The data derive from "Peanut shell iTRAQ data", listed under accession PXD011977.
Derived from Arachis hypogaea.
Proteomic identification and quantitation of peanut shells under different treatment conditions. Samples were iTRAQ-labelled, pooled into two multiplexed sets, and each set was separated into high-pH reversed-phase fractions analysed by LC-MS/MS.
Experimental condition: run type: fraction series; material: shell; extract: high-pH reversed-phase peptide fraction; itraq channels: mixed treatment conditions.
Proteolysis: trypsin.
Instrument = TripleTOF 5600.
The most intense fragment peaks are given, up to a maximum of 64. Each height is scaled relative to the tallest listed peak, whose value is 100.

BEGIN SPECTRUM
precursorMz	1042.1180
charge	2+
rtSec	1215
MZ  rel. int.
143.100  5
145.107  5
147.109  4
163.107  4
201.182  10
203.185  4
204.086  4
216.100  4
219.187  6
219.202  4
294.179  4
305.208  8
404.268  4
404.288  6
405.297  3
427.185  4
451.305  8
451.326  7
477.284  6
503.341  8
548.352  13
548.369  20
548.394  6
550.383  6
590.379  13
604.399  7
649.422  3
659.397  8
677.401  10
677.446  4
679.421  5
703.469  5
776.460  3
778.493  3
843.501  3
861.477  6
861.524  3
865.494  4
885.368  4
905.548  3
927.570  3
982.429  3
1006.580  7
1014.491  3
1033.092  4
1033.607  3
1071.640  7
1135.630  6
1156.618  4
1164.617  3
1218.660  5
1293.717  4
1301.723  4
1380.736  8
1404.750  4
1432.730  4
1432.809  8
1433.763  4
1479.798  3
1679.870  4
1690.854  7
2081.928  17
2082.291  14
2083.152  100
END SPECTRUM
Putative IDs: {"[+304.2054]-VVTVSHGYAWEVK[+304.2054]": "99%"}
PTMs: an iTRAQ 8-plex tag on the N-terminus and an iTRAQ 8-plex tag on K13 | Formula: C83[13C]14H151N23[15N]2O25 | Calculated monoisotopic mass: 2082.1723 Da | Bonds covered: 9 of 12 | Precursor neutral mass: 2082.221 Da | Residues the ladder does not order: S5-H6, G7-A9
Fragment assignments:
  1380.736 y9
  503.341 b2
  451.326 y1
  604.399 b3
  404.288 b1
  550.383 y2
  679.421 y3
  703.469 b4
  1218.660 b9
  865.494 y4
  1033.092 p-H2O++
  1156.618 y7
  1404.750 b10
  1479.798 y10
  927.570 b6